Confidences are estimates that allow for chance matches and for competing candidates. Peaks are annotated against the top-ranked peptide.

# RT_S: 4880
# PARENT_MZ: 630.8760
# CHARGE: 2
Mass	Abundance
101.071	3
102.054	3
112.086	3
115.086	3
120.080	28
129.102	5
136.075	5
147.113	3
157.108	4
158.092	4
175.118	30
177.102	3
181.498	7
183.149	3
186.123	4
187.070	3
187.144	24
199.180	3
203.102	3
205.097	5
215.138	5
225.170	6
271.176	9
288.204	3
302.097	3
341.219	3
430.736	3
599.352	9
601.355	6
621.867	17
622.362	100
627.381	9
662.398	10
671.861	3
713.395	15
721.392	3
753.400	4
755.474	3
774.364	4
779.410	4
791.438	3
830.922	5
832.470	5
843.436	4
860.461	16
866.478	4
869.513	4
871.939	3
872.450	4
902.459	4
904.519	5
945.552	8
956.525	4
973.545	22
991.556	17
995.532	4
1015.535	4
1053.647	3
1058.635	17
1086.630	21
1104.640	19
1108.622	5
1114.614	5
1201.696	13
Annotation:
102.054 → immonium E
112.086 → immonium R-NH3
120.080 → immonium F
157.108 → y_1-H2O
158.092 → y_1-NH3
175.118 → y_1
271.176 → y_2-NH3
288.204 → y_2
430.736 → b_7++
599.352 → b_5
621.867 → parent-H2O++
622.362 → parent-NH3++
662.398 → y_5
713.395 → b_6
791.438 → y_6
832.470 → a_7
843.436 → b_7-NH3
860.461 → b_7
904.519 → y_7
945.552 → a_8
956.525 → b_8-NH3
973.545 → b_8
991.556 → y_8
1058.635 → a_9
1086.630 → b_9
1104.640 → y_9
Assignment: RLSLENFLLR
Probability: 0.99
Could also be: none in contention
Elemental formula: C57H97N17O15 | Monoisotopic mass: 1259.7350 Da | Precursor error: +1.9 ppm | Intensity explained: 68% | Backbone bonds with an ion: 9 of 9 | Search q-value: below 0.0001 | From protein: Rhoptry kinase family protein ROP40 (Incomplete catalytic triad) (ROP40, S8G8N6) | Protein positions: 380-389

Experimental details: The origin of the sample is Toxoplasma gondii ME49. The sample: strain: ME49; extract: in-gel tryptic digest. Protease: trypsin. Instrument of acquisition: Orbitrap Eclipse.